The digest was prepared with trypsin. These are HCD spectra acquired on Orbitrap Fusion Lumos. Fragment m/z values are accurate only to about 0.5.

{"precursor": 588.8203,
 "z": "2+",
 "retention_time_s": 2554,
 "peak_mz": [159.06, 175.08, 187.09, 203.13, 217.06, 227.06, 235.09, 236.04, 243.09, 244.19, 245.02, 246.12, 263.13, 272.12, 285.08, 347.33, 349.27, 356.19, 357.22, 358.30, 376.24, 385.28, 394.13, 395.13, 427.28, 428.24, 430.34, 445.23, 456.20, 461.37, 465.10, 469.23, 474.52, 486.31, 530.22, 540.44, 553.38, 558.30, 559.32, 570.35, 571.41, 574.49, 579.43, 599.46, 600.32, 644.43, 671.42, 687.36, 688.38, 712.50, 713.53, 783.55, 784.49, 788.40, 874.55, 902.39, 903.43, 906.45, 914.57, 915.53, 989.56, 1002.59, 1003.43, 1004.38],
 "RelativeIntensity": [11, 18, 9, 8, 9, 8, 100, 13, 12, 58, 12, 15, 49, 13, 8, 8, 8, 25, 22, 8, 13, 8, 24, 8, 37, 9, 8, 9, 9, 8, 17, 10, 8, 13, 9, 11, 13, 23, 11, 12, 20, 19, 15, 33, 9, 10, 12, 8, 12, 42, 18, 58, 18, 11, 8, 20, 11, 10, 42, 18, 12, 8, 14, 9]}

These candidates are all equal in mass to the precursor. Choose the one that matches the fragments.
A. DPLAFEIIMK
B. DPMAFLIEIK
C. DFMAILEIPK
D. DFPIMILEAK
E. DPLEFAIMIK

Option C: DFMAILEIPK.

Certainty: confident
Peak identities: {"235.09": "a2", "244.19": "y2", "783.55": "y7", "263.13": "b2", "712.50": "y6", "914.57": "y8", "599.46": "y5", "394.13": "b3", "357.22": "y3", "784.49": "y7 M+1", "713.53": "y6 M+1", "465.10": "b4", "486.31": "y4", "376.24": "b3-H2O", "600.32": "y5 M+1", "395.13": "b3 M+1", "1002.59": "a9", "227.06": "y2-NH3"}